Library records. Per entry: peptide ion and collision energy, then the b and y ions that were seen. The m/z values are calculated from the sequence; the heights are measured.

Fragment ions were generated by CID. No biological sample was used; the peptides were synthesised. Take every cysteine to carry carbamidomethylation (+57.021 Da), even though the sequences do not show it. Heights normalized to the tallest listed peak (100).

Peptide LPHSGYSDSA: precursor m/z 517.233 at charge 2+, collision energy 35
(177.087 13%) y2 | (211.144 2%) b2 | (292.114 3%) y3 | (348.203 8%) b3 | (379.146 6%) y4
(429.193 17%) b8^2 | (435.235 4%) b4 | (460.691 5%) y9^2 | (472.709 100%) b9^2 | (492.257 4%) b5
(542.209 3%) y5 | (599.231 2%) y6 | (655.320 22%) b6 | (686.263 5%) y7 | (742.352 13%) b7
(823.322 2%) y8 | (857.379 36%) b8 | (920.374 3%) y9 | (944.411 10%) b9

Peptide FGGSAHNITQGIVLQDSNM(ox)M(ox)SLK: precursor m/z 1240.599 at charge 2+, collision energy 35
(557.247 17%) b6 | (671.290 17%) b7 | (784.374 58%) b8 | (842.375 58%) y7 | (885.421 25%) b9
(957.402 33%) y8 | (1013.480 58%) b10 | (1031.009 17%) y18^2 | (1066.527 58%) y19^2 | (1067.488 42%) b20^2
(1070.501 33%) b11 | (1085.460 33%) y9 | (1110.043 8%) y20^2 | (1138.554 33%) y21^2 | (1167.546 50%) b22^2
(1183.585 100%) b12 | (1198.544 83%) y10 | (1282.654 100%) b13 | (1297.613 58%) y11 | (1395.738 67%) b14
(1410.697 17%) y12 | (1467.718 42%) y13 | (1523.797 50%) b15 | (1595.777 17%) y14 | (1638.823 75%) b16
(1696.824 50%) y15 | (1725.855 8%) b17 | (1809.908 17%) y16 | (1839.898 8%) b18 | (1923.951 17%) y17

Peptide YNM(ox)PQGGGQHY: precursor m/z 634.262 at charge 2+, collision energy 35
(278.114 18%) b2 | (319.140 2%) y2 | (422.191 3%) y8^2 | (425.149 37%) b3 | (495.709 35%) y9^2
(504.220 5%) y4 | (522.202 1%) b4 | (543.725 13%) b10^2 | (552.730 11%) y10^2 | (561.242 6%) y5
(618.263 20%) y6 | (650.260 3%) b5 | (707.282 2%) b6 | (746.322 2%) y7 | (764.303 2%) b7
(843.374 100%) y8 | (949.383 1%) b9 | (990.410 12%) y9

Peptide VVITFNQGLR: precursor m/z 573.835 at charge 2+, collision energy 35
(175.119 2%) y1 | (199.144 17%) b2 | (288.203 2%) y2 | (312.228 12%) b3 | (345.224 9%) y3
(367.701 2%) y6^2 | (413.276 10%) b4 | (418.225 2%) y7^2 | (473.283 6%) y4 | (474.767 100%) y8^2
(524.301 3%) y9^2 | (560.344 8%) b5 | (587.326 26%) y5 | (674.387 3%) b6 | (734.394 36%) y6
(802.446 4%) b7 | (835.442 73%) y7 | (859.467 2%) b8 | (948.526 61%) y8 | (972.551 4%) b9

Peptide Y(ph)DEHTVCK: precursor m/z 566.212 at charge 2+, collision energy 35
(254.133 1%) y4^2 | (307.143 93%) y2 | (313.086 25%) b4^2 | (322.663 3%) y5^2 | (359.064 16%) b2
(363.610 3%) b5^2 | (387.184 49%) y6^2 | (406.212 36%) y3 | (444.698 28%) y7^2 | (488.106 12%) b3
(493.160 4%) b7^2 | (507.260 100%) y4 | (625.165 56%) b4 | (644.318 62%) y5 | (726.213 20%) b5
(773.361 38%) y6 | (825.281 48%) b6 | (888.388 11%) y7 | (985.312 78%) b7

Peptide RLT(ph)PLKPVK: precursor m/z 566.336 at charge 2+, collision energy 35
(270.192 3%) b2 | (343.234 6%) y3 | (395.223 33%) b6^2 | (451.206 4%) b3 | (471.329 100%) y4
(488.286 1%) y8^2 | (493.283 2%) b8^2 | (548.259 38%) b4 | (584.413 4%) y5 | (661.343 20%) b5
(681.466 12%) y6 | (789.438 13%) b6 | (985.559 2%) b8

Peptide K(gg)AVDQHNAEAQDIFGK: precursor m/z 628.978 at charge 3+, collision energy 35
(204.134 7%) y2 | (314.182 20%) b2 | (328.672 2%) b5^2 | (351.203 19%) y3 | (354.190 6%) y6^2
(389.708 3%) y7^2 | (397.201 21%) b6^2 | (413.251 24%) b3 | (454.223 37%) b7^2 | (464.287 34%) y4
(489.748 28%) y9^2 | (528.278 100%) b4 | (546.770 8%) y10^2 | (554.263 36%) b9^2 | (579.314 17%) y5
(589.781 17%) b10^2 | (615.299 19%) y11^2 | (653.810 8%) b11^2 | (656.336 12%) b5 | (679.328 43%) y12^2
(707.372 19%) y6 | (711.324 35%) b12^2 | (736.842 31%) y13^2 | (767.866 15%) b13^2 | (778.409 75%) y7
(786.376 75%) y14^2 | (793.395 10%) b6 | (821.895 14%) y15^2 | (841.400 12%) b14^2 | (869.911 7%) b15^2
(907.452 39%) y8 | (978.475 35%) b8 | (1092.532 22%) y10 | (1107.518 2%) b9 | (1229.591 1%) y11

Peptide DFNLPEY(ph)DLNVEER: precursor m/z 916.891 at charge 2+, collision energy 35
(263.103 2%) b2 | (304.162 3%) y2 | (377.146 18%) b3 | (433.204 13%) y3 | (490.230 20%) b4
(532.273 5%) y4 | (559.232 1%) y8^2 | (646.315 8%) y5 | (672.279 21%) y10^2 | (716.325 1%) b6
(728.821 8%) y11^2 | (759.400 3%) y6 | (785.843 11%) y12^2 | (859.377 4%) y13^2 | (874.427 8%) y7
(959.355 3%) b7 | (1074.382 2%) b8 | (1117.456 4%) y8 | (1187.466 4%) b9 | (1246.499 2%) y9
(1301.509 3%) b10 | (1343.552 100%) y10 | (1400.577 10%) b11 | (1456.636 5%) y11 | (1529.620 1%) b12
(1658.662 1%) b13

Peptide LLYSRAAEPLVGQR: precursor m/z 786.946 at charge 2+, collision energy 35
(227.175 1%) b2 | (360.199 5%) y3 | (390.239 4%) b3 | (459.267 4%) y4 | (477.271 1%) b4
(501.274 2%) b9^2 | (548.815 2%) y10^2 | (572.352 1%) y5 | (592.331 4%) y11^2 | (607.351 1%) b11^2
(633.372 12%) b5 | (635.861 3%) b12^2 | (669.404 100%) y6 | (673.862 5%) y12^2 | (704.409 3%) b6
(730.404 3%) y13^2 | (775.446 9%) b7 | (798.447 7%) y7 | (869.484 18%) y8 | (904.489 77%) b8
(940.521 30%) y9 | (1001.541 2%) b9 | (1114.625 11%) b10 | (1213.694 18%) b11 | (1270.715 5%) b12
(1398.774 11%) b13